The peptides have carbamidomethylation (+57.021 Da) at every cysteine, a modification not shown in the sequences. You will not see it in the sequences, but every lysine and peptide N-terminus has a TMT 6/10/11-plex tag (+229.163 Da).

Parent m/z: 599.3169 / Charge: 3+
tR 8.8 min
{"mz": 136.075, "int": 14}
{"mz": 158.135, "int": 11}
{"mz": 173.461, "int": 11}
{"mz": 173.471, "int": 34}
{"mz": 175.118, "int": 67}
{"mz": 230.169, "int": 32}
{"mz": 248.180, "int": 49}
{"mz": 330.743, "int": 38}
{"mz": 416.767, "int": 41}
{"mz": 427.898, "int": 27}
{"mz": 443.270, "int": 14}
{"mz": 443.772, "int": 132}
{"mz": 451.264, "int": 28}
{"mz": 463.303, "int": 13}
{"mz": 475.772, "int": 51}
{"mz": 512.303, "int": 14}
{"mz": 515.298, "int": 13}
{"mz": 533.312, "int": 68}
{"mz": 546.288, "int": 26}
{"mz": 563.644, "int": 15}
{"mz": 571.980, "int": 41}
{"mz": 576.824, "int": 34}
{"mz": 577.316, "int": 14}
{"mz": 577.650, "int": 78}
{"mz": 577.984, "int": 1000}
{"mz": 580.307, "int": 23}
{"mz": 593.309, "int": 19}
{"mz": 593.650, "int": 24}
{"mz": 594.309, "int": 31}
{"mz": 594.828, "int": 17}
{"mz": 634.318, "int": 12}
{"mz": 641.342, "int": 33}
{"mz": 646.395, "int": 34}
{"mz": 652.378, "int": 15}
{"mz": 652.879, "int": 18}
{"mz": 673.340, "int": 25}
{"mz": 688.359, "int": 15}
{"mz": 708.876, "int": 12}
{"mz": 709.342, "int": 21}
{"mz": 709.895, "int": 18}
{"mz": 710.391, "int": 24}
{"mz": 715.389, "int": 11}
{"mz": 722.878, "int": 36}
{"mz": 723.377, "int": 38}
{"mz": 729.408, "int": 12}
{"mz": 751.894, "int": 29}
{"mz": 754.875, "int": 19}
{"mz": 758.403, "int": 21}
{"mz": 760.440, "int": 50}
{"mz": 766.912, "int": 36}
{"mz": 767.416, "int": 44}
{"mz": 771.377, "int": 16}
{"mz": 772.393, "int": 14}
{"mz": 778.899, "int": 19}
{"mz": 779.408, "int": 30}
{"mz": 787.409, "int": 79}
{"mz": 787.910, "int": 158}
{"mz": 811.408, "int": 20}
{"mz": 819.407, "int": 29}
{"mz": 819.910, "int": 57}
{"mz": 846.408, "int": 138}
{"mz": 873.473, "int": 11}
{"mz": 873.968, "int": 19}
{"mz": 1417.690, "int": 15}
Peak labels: 175.12 -> y1, 451.26 -> y3, 580.31 -> y4, 709.34 -> y5, 846.41 -> y6, 475.77 -> b4++, 673.34 -> b7++, 754.88 -> b8++, 811.41 -> b9++, 577.98 -> precursor-CH4SO+++, 593.31 -> precursor-H2O+++, 136.08 -> imm(Y), 230.17 -> intact tag
Best hit: TKM(ox)DHEEYIR [probable, 90%]
Modified residues: oxidation on M3
Chemical formula: C72[13C]8H128N18[15N]2O24S
Calculated monoisotopic mass: 1794.9340 Da
Mass error: -2.9 ppm
Share of listed intensity explained: 47%
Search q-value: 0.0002
From protein: Glucose-6-phosphate 1-dehydrogenase (CTHT_0057650, G0SCL4)
Residues: 58-67
Observed mass: 1794.929 Da

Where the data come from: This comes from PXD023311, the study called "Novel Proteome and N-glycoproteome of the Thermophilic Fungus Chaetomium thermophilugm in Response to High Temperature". The sample originates from Thermochaetoides thermophila. Conditions of this sample: strain: CGMCC 3.17990; material: mycelium; medium: CCM medium; time: 3 days growth; temperature: 30, 50 and 55 °C mixed in one TMT set; fraction: 10. The digestion used trypsin. Instrument: Q Exactive Plus (fragmentation by HCD).